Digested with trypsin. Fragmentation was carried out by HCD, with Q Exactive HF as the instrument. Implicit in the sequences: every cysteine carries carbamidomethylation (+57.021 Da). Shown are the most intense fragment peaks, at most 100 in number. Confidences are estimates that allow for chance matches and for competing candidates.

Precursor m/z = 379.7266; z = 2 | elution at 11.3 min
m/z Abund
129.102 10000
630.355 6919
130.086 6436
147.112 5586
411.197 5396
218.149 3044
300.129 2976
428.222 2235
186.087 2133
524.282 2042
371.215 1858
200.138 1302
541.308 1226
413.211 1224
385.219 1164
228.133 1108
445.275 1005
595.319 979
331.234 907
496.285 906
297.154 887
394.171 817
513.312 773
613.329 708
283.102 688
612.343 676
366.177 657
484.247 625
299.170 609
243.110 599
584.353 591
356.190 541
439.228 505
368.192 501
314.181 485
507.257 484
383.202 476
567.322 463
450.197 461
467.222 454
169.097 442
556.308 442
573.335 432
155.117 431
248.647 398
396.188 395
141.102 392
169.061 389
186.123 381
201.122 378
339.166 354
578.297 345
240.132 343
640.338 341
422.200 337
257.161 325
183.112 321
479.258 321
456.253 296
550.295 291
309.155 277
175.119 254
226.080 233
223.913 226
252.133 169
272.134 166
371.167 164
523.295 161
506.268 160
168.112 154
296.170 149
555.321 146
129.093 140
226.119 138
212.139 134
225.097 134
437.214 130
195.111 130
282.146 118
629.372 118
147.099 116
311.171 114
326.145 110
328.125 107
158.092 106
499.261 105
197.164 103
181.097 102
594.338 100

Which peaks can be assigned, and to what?
147.112 y1 +K
218.149 y2 +A
331.234 y3 +L
445.275 y4 +N
573.335 y5 +Q
630.355 y6 +G
186.123 b2 +KG
314.181 b3 +Q
428.222 b4 +N
541.308 b5 +L
612.343 b6 +A
129.102 y1-H2O
130.086 y1-NH3
200.138 y2-H2O
201.122 y2-NH3
556.308 y5-NH3
613.329 y6-NH3
168.112 b2-H2O
169.097 b2-NH3
296.170 b3-H2O
297.154 b3-NH3
411.197 b4-NH3
523.295 b5-H2O
524.282 b5-NH3
594.338 b6-H2O
595.319 b6-NH3
513.312 a5
584.353 a6
371.215 p-NH3²⁺
158.092 internal GQ-CO
186.087 internal GQ
228.133 internal NL
243.110 internal QN
299.170 internal NLA
300.129 internal GQN
356.190 internal QNL
413.211 internal GQNL

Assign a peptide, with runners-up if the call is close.
* KGQNLAK, probability 99%

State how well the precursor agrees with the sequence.
Compared with the calculated m/z (379.7296), the error amounts to -7.9 ppm.

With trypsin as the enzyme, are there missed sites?
1 left uncut: after K1.

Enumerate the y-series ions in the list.
y1, y2, y3, y4, y5 and y6.

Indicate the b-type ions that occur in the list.
b2, b3, b4, b5 and b6.